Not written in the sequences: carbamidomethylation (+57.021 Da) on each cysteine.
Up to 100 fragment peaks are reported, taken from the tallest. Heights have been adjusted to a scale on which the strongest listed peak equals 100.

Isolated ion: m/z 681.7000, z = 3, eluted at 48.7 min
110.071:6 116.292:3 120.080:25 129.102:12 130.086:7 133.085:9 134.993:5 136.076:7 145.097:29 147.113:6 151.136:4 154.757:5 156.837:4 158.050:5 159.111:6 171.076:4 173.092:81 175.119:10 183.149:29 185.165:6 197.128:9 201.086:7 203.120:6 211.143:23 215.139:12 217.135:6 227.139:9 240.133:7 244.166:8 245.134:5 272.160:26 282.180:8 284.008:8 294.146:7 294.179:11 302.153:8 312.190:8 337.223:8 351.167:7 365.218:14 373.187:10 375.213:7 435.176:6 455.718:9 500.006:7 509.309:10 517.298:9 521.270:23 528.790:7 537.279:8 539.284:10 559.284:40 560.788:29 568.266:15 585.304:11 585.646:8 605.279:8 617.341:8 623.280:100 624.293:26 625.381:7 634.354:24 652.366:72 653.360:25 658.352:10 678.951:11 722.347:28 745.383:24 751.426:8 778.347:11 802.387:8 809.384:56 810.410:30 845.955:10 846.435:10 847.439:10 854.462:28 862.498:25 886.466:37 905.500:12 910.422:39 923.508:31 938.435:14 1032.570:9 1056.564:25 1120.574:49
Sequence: TAVPPGLSSLPLTSVGNTGM[Oxidation]K
How sure: 99%
Mass error: +3.1 ppm | Bonds covered: 10 of 20 | Measured neutral mass: 2042.078 Da | Order not shown by the fragments: T1-A2, P4-L10, P11-L12, G16-T18
Labelled peaks: 147.113 [y1] | 294.146 [y2] | 351.167 [y3] | 623.280 [y6] | 722.347 [y7] | 809.384 [y8] | 910.422 [y9] | 455.718 [y9++] | 1120.574 [y11] | 560.788 [y11++] | 886.466 [y18++] | 173.092 [b2] | 272.160 [b3] | 923.508 [b10] | 129.102 [y1-H2O] | 130.086 [y1-NH3] | 559.284 [y6-CH4SO] | 605.279 [y6-H2O] | 658.352 [y7-CH4SO] | 745.383 [y8-CH4SO] | 846.435 [y9-CH4SO] | 1056.564 [y11-CH4SO] | 528.790 [y11-CH4SO++] | 854.462 [y18-CH4SO++] | 905.500 [b10-H2O] | 145.097 [a2] | 244.166 [a3] | 294.179 [internal VPP] | 312.190 [internal PLT] | 365.218 [internal AVPP] | 539.284 [internal PPGLSS] | 847.439 [y9-CH4SO isotope]

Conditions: Organism(s): Homo sapiens. Peptides were generated by digestion with trypsin. Precursor fragmentation: HCD.